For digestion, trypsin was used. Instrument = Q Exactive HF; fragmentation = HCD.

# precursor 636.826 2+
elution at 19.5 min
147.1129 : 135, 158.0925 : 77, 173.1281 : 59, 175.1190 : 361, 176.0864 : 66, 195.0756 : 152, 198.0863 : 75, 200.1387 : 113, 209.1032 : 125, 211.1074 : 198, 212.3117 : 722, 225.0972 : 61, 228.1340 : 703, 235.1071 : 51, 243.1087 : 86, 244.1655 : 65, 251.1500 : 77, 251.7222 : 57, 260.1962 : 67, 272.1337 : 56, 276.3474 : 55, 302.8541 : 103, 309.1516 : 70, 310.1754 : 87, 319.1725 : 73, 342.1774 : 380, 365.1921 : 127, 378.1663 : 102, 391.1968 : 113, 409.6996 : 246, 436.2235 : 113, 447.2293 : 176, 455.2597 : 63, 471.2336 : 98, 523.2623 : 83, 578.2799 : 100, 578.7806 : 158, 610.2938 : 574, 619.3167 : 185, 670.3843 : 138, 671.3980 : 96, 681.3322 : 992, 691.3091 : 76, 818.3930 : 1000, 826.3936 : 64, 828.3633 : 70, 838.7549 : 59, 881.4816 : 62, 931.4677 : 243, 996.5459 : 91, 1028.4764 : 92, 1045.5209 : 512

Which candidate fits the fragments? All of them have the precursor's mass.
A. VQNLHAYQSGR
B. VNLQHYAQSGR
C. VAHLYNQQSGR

A, i.e. VQNLHAYQSGR.

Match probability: 0.99
Fragment assignments: 175.12 [y1], 319.17 [y3], 447.23 [y4], 610.29 [y5], 681.33 [y6], 818.39 [y7], 409.70 [y7^2], 931.47 [y8], 1045.52 [y9], 523.26 [y9^2], 228.13 [b2], 342.18 [b3], 455.26 [b4], 158.09 [y1-NH3], 578.78 [y10-NH3^2], 211.11 [b2-NH3], 200.14 [a2], 209.10 [int. HA], 235.11 [int. AY], 243.11 [int. QN], 251.15 [int. LH], 365.19 [int. NLH]